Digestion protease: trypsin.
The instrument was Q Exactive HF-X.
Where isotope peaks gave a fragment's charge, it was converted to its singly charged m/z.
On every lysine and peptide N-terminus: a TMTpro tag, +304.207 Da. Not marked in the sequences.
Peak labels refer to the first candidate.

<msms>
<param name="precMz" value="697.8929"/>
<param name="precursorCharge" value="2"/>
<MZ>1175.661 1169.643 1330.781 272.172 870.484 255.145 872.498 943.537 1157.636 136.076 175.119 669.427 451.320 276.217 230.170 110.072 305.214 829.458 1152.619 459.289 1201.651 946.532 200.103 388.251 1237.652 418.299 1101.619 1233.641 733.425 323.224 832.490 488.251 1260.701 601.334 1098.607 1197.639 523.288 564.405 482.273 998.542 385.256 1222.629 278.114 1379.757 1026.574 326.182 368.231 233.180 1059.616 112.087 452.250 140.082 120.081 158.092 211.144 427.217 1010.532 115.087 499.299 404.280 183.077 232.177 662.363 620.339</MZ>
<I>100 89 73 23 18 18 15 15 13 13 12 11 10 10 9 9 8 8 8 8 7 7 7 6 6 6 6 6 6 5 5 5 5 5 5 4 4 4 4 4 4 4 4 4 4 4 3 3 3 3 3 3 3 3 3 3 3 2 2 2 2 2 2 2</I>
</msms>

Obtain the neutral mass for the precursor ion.
Neutral mass = 2 × (m/z − 1.00728) = 1393.771 Da.

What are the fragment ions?
112.09 immonium R-NH3
136.08 immonium Y
158.09 y1-NH3
175.12 y1
255.15 y2-NH3
272.17 y2
305.21 intact tag
368.23 y3-NH3
385.26 y3
452.25 b1
459.29 b2-CH4SO
482.27 y4-NH3
488.25 int PLYN
499.30 y4
523.29 b2
601.33 int PLYNL
620.34 b3
662.36 y5
669.43 b4-CH4SO
733.43 b4
832.49 b5-CH4SO
872.50 y7
943.54 y8
946.53 b6-CH4SO
1010.53 b6
1059.62 b7-CH4SO

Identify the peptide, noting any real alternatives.
M(ox)APLYNLPR (confident)

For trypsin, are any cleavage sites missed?
No.

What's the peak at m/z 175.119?
mz=175.119; ion=y1; description=the last residue (R), charge 1+

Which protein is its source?
Ryanodine receptor 2 (RYR2, Q92736), residues 3605 to 3613; the same sequence is also encoded elsewhere (other genes: 1).